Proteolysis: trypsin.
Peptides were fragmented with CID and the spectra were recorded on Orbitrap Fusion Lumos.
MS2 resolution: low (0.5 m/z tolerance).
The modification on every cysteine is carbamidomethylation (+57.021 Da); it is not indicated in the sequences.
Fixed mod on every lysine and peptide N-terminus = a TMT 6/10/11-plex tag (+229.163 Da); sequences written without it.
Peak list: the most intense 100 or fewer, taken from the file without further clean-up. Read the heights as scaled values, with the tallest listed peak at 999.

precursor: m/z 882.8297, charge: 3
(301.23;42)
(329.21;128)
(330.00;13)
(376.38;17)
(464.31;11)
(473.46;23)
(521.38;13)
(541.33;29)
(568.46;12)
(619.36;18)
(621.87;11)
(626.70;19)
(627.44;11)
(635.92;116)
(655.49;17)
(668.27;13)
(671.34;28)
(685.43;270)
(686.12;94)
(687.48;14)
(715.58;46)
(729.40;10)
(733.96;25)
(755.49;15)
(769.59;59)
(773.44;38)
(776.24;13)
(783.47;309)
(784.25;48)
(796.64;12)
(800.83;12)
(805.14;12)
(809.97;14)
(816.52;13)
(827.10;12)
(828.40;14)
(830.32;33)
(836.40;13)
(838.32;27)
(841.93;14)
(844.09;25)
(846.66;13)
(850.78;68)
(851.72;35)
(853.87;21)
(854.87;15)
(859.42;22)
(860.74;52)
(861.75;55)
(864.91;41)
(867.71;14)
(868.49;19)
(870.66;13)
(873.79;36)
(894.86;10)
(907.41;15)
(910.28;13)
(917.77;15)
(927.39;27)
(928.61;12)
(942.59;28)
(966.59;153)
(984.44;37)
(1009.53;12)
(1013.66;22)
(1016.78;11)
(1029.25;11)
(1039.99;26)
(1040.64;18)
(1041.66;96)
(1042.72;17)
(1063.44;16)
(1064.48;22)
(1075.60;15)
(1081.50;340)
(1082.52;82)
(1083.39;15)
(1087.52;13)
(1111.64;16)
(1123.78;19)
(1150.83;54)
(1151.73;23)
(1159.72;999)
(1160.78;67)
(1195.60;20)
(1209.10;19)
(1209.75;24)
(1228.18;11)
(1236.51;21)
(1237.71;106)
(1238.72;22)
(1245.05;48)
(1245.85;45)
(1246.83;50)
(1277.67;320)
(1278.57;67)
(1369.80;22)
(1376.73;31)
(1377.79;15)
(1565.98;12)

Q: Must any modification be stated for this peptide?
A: No, nothing to report.

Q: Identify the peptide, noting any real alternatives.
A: VPAAFPTKVPVPGPGSGGNGPER (99%)

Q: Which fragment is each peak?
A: 301.23 is a1 | 329.21 is b1 | 541.33 is y12++ | 635.92 is b8++ | 685.43 is b9++ | 715.58 is b5 | 733.96 is b10++ | 773.44 is y8 | 783.47 is b11++ | 830.32 is y9 | 860.74 is b13++ | 927.39 is y10 | 966.59 is y18++ | 984.44 is y11 | 1039.99 is y19++ | 1064.48 is y12-NH3 | 1081.50 is y12 | 1082.52 is y12 M+1 | 1159.72 is y22++ | 1277.67 is y14 | 1278.57 is y14 M+1 | 1369.80 is b9 | 1376.73 is y15 | 1377.79 is y15 M+1

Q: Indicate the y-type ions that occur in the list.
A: y8, y9, y10, y11, y12, y14, y15, y18, y19 and y22.

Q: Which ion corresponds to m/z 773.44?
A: m/z 773.44 represents y8, namely the last 8 residues (SGGNGPER), charge 1+.

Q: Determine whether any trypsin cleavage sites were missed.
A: Missed cleavage count: 1; located after K8.